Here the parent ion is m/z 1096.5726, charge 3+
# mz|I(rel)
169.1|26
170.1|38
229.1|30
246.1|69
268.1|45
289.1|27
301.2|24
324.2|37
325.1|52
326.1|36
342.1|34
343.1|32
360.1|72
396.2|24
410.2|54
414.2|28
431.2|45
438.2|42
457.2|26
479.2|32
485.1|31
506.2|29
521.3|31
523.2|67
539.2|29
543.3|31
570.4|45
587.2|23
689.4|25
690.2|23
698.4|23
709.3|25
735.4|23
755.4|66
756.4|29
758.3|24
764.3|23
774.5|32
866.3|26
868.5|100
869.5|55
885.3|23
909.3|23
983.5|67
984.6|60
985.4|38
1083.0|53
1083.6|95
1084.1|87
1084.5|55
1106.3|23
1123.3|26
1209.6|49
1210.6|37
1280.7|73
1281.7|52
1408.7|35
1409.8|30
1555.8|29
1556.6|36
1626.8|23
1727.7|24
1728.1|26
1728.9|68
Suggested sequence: NMNYC(cam)QAAAVPVAGLTAFQALLDLGQIRPGK, 99%
Chemical formula: C145H235N41O42S2
Precursor error: +0.2 ppm
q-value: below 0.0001
Species: Trichodesmium erythraeum
Observed mass: 3286.696 Da
Matched peaks: 229.1 = b2-NH3 or y4++, 246.1 = b2, 301.2 = y3, 342.1 = b3-H2O or b5++, 360.1 = b3, 457.2 = y4, 506.2 = b4-NH3, 523.2 = b4, 543.3 = y15+++, 570.4 = y5, 698.4 = y6, 755.4 = y7, 756.4 = y7 iso1, 868.5 = y8, 869.5 = y8 iso1, 983.5 = y9, 1083.6 = y21++, 1106.3 = b10-NH3, 1123.3 = b10, 1209.6 = y11, 1280.7 = y12, 1281.7 = y12 iso1, 1408.7 = y13, 1409.8 = y13 iso1, 1555.8 = y14, 1556.6 = y14 iso1, 1626.8 = y15, 1728.1 = y16

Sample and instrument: This one is from Trichodesmium erythraeum IMS101. Sample conditions: strain: IMS101. Digested with trypsin. Instrument: Orbitrap Fusion. Low-resolution MS/MS; allow 0.5 m/z on fragment masses.